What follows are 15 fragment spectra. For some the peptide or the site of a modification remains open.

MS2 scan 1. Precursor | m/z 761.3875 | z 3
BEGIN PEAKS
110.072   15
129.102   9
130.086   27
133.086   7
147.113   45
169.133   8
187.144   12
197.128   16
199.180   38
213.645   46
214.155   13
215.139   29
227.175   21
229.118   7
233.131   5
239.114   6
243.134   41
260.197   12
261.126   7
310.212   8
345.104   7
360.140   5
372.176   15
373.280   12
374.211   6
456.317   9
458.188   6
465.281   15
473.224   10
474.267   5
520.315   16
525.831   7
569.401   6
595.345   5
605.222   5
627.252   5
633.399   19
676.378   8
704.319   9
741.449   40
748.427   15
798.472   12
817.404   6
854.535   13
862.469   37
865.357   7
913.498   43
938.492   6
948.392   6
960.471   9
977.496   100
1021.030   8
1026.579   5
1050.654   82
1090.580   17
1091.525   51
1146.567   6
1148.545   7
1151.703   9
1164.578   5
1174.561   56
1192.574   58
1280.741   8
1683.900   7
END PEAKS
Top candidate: unassigned
Neutral mass: 2281.141 Da

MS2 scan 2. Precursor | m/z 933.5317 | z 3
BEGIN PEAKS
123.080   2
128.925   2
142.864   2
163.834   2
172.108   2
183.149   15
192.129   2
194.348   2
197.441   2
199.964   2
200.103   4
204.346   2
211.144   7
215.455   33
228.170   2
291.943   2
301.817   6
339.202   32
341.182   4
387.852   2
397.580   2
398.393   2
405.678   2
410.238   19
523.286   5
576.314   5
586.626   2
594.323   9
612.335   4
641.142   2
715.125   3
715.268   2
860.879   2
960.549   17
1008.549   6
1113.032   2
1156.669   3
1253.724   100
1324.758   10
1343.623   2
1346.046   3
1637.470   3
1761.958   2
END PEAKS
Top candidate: unidentified
Neutral mass: 2797.573 Da

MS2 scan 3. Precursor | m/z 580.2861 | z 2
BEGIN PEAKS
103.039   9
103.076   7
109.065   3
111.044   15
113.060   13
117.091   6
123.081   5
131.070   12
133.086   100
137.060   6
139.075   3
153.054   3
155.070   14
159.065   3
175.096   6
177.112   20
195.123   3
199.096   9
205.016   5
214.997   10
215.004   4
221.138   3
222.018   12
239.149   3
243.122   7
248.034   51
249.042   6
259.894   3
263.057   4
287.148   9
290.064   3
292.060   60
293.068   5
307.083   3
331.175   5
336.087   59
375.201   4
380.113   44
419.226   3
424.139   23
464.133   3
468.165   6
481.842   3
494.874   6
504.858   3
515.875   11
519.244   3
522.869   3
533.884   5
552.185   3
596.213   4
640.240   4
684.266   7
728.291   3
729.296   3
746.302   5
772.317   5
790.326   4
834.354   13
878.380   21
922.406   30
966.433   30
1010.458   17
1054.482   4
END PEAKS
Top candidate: no reliable match
Neutral mass: 1158.558 Da

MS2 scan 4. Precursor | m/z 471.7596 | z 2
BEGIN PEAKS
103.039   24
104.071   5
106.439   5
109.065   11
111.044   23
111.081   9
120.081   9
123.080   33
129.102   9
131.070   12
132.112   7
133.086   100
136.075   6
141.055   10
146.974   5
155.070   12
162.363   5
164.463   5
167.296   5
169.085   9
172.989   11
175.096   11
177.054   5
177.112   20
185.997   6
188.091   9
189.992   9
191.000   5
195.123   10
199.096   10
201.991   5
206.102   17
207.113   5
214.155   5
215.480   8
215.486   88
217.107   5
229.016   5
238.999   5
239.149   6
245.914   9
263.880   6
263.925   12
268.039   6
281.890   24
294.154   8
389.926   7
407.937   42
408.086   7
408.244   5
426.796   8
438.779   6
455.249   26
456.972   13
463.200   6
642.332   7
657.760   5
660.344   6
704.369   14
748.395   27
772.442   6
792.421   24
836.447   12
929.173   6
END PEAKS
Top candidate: unassigned
Neutral mass: 941.505 Da

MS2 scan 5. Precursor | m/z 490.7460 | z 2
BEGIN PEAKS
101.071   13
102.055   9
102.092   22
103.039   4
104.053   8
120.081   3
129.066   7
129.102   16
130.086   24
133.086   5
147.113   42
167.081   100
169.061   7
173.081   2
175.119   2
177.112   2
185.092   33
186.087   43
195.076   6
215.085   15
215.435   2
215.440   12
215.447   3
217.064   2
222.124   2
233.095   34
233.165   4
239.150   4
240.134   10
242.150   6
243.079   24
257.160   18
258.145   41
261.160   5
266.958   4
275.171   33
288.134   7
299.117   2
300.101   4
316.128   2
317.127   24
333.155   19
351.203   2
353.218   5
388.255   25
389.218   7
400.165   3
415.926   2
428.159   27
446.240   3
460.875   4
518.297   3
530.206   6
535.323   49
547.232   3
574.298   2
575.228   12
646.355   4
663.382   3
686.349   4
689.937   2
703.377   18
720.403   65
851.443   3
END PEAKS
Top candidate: EMGQFLQK
Estimated confidence: 99%
Precursor error: -2.3 ppm
Explained intensity: 67%
Backbone bonds with an ion: 7 of 7
Source protein: Slr1102 protein (slr1102, P72746)
Neutral mass: 979.477 Da
What each peak is:
ion	m/z
imm Q	101.071
a1	102.055
imm M	104.053
imm F	120.081
y1-H2O	129.102
y1-NH3	130.086
y1	147.113
internal GQ	186.087
a2	233.095
internal FL-CO	233.165
internal LQ	242.150
b2-H2O	243.079
y2-H2O	257.160
y2-NH3	258.145
internal FL	261.160
y2	275.171
b3-H2O	300.101
internal MGQ	317.127
internal GQF	333.155
y3	388.255
internal QFL	389.218
b4-H2O	428.159
internal GQFL	446.240
y4-NH3	518.297
y4	535.323
b5-H2O	575.228
y5-NH3	646.355
y5	663.382
y6-NH3	703.377
y6	720.403
y7	851.443

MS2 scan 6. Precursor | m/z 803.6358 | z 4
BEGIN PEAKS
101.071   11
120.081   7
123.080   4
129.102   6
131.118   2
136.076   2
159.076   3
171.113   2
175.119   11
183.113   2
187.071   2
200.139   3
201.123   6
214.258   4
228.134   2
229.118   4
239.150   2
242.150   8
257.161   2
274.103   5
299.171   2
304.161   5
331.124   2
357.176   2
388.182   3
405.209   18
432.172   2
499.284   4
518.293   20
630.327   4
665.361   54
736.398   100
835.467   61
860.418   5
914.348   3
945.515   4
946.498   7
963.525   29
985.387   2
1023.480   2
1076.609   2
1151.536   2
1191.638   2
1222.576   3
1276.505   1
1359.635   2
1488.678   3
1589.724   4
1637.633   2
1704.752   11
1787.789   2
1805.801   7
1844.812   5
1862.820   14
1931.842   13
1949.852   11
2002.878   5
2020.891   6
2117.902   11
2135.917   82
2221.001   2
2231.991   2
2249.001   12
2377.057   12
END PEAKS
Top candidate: KQELMTEYQAHETDTGSADLQVAFLTER
Estimated confidence: 99%
Precursor error: +0.1 ppm
Explained intensity: 95%
Backbone bonds with an ion: 24 of 27
Source protein: Small ribosomal subunit protein uS15 (rpsO, P72866)
Neutral mass: 3210.514 Da
What each peak is:
ion	m/z
imm Q	101.071
b2-H2O^2	120.081
imm Y	136.076
internal TG	159.076
internal VA	171.113
y1	175.119
internal AD	187.071
internal QV-CO	200.139
internal DL-CO	201.123
internal QV	228.134
internal DL	229.118
b2-H2O	239.150
internal LQ	242.150
b2	257.161
internal DTG	274.103
internal QVA	299.171
y2	304.161
internal GSAD	331.124
internal DLQ	357.176
y3-NH3	388.182
y3	405.209
b4	499.284
y4	518.293
b5	630.327
y5	665.361
y6	736.398
y7	835.467
b7	860.418
y8-H2O	945.515
y8-NH3	946.498
y8	963.525
b8	1023.480
y9	1076.609
b9	1151.536
y10	1191.638
b10	1222.576
b11	1359.635
b12	1488.678
b13	1589.724
b14	1704.752
b15-H2O	1787.789
b15	1805.801
b16-H2O	1844.812
b16	1862.820
b17-H2O	1931.842
b17	1949.852
b18-H2O	2002.878
b18	2020.891
b19-H2O	2117.902
b19	2135.917
a20	2221.001
b20-NH3	2231.991
b20	2249.001
b21	2377.057

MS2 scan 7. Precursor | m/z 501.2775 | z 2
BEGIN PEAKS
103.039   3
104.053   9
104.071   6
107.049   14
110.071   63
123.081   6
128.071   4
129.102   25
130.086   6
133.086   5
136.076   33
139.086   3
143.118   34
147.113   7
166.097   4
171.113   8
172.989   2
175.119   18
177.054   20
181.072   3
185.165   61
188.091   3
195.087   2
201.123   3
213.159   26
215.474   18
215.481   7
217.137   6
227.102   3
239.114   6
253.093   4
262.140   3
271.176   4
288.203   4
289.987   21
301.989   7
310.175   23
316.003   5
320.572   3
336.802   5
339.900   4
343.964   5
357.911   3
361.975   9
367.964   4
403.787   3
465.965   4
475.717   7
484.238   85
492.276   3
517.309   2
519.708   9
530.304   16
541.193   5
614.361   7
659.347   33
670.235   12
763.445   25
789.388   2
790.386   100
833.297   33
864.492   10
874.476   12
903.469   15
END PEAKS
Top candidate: HTGGTFILR
Estimated confidence: 45%
Neutral mass: 1000.540 Da
What each peak is:
ion	m/z
imm H	110.071
y1	175.119
b2	239.114
y2-NH3	271.176
y2	288.203
p-H2O^2	492.276
y7	763.445
y8	864.492

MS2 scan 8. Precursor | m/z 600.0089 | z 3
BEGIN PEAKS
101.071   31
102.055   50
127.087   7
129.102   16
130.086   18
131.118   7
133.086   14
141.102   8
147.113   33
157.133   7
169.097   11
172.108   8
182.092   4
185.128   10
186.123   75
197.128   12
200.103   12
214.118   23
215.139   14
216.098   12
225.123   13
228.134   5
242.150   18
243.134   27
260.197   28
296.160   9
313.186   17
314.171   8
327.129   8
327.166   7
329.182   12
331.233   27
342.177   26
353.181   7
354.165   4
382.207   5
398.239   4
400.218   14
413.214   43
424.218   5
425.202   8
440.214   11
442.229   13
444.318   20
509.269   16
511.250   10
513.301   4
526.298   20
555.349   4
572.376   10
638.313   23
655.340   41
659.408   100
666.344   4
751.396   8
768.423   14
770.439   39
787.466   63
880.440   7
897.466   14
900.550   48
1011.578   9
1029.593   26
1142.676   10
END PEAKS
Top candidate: NVQALEIELQSQLALK as its M+1 isotope
Estimated confidence: 90%
Explained intensity: 88%
Backbone bonds with an ion: 14 of 15
Neutral mass: 1797.005 Da (M+1 peak)
What each peak is:
ion	m/z
imm Q	101.071
imm E	102.055
y1-H2O	129.102
y1-NH3	130.086
y1	147.113
internal AL-CO	157.133
internal QA-CO	172.108
internal AL	185.128
a2	186.123
internal QA	200.103
b2	214.118
internal LE-CO	215.139
internal QS	216.098
internal LE-H2O	225.123
internal VQ	228.134
internal LQ	242.150
internal LE	243.134
y2	260.197
internal ALE-H2O	296.160
internal QAL	313.186
internal ALE	314.171
internal LQS	329.182
y3	331.233
b3	342.177
internal SQLA	400.218
b4	413.214
internal QALE	442.229
y4	444.318
b5-NH3	509.269
b5	526.298
y5-NH3	555.349
y5	572.376
b6-NH3	638.313
b6	655.340
y6	659.408
b7-NH3	751.396
b7	768.423
y7-NH3	770.439
y7	787.466
b8-NH3	880.440
b8	897.466
y8	900.550
y9-H2O	1011.578
y9	1029.593
y10	1142.676

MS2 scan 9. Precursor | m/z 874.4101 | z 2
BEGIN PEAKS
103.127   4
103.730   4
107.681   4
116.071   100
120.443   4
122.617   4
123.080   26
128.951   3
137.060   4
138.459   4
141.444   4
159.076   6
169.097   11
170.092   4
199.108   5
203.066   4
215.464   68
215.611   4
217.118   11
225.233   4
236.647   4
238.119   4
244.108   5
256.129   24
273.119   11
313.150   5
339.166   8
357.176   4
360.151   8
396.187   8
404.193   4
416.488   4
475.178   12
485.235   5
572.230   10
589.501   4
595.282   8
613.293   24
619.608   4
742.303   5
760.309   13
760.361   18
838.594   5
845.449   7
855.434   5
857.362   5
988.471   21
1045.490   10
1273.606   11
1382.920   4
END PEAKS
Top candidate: no reliable match
Neutral mass: 1746.806 Da

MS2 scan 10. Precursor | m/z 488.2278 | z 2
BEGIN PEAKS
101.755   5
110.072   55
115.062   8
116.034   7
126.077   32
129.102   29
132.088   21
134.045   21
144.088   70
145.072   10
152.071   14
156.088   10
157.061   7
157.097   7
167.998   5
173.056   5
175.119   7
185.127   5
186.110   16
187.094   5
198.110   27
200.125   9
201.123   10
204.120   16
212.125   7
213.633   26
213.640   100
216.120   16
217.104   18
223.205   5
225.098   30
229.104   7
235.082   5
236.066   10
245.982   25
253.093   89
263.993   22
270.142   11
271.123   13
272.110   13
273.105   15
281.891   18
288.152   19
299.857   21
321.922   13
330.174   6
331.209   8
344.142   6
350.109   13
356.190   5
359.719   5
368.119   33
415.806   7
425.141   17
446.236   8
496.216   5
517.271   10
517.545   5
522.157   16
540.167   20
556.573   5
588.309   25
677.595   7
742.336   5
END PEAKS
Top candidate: SDGQAGEVGR
Estimated confidence: 70%
Neutral mass: 974.441 Da
What each peak is:
ion	m/z
y1	175.119
y3	331.209
y5	517.271
y6	588.309

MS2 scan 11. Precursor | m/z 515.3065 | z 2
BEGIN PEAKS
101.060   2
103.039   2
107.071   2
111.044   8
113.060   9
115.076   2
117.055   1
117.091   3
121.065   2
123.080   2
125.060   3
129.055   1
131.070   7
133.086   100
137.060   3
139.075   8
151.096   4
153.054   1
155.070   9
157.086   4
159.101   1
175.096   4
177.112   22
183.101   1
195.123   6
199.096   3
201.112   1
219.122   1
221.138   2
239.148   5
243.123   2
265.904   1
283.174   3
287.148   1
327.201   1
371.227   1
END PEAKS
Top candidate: no peptide assigned
Neutral mass: 1028.598 Da

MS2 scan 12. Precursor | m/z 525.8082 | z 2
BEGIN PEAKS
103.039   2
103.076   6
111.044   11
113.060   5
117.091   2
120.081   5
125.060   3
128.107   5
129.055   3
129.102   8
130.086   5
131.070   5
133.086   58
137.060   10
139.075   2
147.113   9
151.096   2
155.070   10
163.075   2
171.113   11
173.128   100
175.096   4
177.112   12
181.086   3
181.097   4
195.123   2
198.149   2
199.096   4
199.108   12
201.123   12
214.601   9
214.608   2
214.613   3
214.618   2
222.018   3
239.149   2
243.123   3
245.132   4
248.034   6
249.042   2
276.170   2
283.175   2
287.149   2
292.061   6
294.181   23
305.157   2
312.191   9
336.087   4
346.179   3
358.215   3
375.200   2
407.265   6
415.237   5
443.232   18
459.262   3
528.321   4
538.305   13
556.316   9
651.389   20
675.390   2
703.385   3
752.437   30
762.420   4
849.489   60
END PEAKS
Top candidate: SIPTLMIFK as its M+1 isotope
Estimated confidence: 90%
Explained intensity: 63%
Backbone bonds with an ion: 7 of 8
Neutral mass: 1049.602 Da (M+1 peak)
What each peak is:
ion	m/z
imm F	120.081
y1-H2O	129.102
y1-NH3	130.086
y1	147.113
internal PT-CO	171.113
a2	173.128
internal PT-H2O	181.097
internal PT	199.108
b2	201.123
internal LM	245.132
y2-H2O	276.170
y2	294.181
internal IPT	312.191
internal TLM	346.179
internal LMI	358.215
y3	407.265
internal PTLM	443.232
internal TLMI	459.262
y4	538.305
internal PTLMI	556.316
y5	651.389
internal PTLMIF	703.385
y6	752.437
y7	849.489

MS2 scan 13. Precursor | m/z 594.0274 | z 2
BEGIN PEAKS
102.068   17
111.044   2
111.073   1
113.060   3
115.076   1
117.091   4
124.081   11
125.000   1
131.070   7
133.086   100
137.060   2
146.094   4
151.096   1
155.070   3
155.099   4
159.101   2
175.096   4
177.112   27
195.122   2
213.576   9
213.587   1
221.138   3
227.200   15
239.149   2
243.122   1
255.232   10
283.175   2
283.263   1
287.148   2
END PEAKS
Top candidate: no reliable match
Neutral mass: 1186.040 Da

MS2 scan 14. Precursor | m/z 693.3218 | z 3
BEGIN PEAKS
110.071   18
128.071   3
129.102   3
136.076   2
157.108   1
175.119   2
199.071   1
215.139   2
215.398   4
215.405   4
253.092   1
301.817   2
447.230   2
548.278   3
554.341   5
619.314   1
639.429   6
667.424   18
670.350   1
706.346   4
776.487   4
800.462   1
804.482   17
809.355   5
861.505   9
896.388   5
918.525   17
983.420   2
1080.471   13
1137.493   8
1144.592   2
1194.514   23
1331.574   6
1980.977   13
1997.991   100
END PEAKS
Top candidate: no confident match
Neutral mass: 2076.944 Da

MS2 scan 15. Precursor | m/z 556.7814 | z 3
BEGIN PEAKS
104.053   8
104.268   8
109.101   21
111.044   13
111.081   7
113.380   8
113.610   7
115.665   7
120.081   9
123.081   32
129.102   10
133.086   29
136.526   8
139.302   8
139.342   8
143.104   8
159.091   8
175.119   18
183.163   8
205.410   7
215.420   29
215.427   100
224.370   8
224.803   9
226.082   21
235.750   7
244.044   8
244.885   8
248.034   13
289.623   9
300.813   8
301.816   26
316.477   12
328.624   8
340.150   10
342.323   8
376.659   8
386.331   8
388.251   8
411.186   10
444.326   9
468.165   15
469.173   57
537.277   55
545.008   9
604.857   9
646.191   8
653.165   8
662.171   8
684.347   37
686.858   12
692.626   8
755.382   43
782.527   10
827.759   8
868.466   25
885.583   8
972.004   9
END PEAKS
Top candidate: none found
Neutral mass: 1667.322 Da

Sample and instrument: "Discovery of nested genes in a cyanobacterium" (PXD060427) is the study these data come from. The sample was sourced from Synechocystis sp. PCC 6803. High-density culture, rhamnose induction 24 h, bead lysis, DDM solubilisation, anti-FLAG M2 co-IP, FLAG peptide elution; Lys-C/trypsin digestion, StageTip cleanup; EASY-nLC 1200 C18 36 min gradient, Q Exactive HF DDA top7 HCD. The proteins were cleaved with trypsin. Measurements were performed with Q Exactive HF as the instrument. The peak lists were processed by MaxQuant, which moves fragments of known charge to their 1+ m/z.